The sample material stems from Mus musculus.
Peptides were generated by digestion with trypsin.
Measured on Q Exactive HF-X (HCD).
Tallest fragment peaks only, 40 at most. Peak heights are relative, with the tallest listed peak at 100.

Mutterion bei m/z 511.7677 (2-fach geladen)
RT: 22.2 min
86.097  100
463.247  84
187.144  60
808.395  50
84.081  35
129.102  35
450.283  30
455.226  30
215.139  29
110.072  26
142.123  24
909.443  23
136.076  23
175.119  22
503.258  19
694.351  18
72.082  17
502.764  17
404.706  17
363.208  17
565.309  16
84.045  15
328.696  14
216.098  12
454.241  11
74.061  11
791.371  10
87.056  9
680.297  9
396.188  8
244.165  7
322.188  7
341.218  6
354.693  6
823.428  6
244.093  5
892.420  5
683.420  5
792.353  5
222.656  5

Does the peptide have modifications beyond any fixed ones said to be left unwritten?
No.

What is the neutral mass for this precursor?
Result 1021.521 Da; calc: (m/z − 1.00728) × 2.

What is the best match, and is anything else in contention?
* LTNEDFRK	0.99

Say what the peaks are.
- 450.283: y3
- 565.309: y4
- 694.351: y5
- 808.395: y6
- 909.443: y7
- 455.226: y7++
- 215.139: b2
- 129.102: y1-H2O
- 791.371: y6-NH3
- 396.188: y6-NH3++
- 892.420: y7-NH3
- 187.144: a2
- 502.764: precursor-H2O++
- 503.258: precursor-NH3++
- 216.098: int. TN
- 244.093: int. NE
- 74.061: imm T
- 84.045: imm E-H2O
- 84.081: imm K-NH3
- 86.097: imm L/I
- 87.056: imm N

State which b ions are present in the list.
b2.

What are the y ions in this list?
y3, y4, y5, y6 and y7.